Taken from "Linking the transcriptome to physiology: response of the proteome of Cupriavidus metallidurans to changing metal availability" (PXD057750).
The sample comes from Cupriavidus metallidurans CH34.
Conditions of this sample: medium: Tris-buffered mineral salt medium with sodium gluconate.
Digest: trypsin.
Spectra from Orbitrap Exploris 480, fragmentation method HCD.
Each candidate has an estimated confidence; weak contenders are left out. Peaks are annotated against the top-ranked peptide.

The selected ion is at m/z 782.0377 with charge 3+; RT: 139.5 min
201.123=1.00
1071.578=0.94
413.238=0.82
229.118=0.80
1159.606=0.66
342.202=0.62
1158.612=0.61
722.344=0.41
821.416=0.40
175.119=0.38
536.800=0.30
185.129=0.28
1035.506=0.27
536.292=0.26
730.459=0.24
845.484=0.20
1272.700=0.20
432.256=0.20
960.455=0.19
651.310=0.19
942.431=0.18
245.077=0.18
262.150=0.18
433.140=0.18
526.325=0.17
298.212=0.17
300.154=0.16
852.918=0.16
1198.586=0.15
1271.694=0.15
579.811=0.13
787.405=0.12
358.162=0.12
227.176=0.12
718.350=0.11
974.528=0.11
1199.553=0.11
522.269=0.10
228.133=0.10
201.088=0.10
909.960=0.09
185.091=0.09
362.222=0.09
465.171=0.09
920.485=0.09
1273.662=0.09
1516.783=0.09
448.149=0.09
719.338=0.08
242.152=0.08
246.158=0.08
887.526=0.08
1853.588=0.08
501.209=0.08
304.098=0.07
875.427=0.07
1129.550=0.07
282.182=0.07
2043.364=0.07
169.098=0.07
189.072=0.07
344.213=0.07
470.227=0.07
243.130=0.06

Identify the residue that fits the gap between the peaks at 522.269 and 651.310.
Spacing 129.041 -> glutamate (E), residue mass 129.043.

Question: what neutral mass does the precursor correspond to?
2343.091 Da, obtained as 3 × (m/z − 1.00728).

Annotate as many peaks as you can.
175.119 -> y1 +R | 246.158 -> y2 +A | 522.269 -> y4 +EF | 651.310 -> y5 +E | 722.344 -> y6 +A | 821.416 -> y7 +V | 920.485 -> y8 +V | 1035.506 -> y9 +D | 1198.586 -> y10 +Y | 185.091 -> b2 +SP | 960.455 -> b11 | 719.338 -> y12-18(2+) | 942.431 -> b11-18

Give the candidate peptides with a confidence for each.
SPVVM(+15.99)SGAGSAWYDVVAEEFAR (very high)

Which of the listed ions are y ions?
y1, y2, y4, y5, y6, y7, y8, y9 and y10.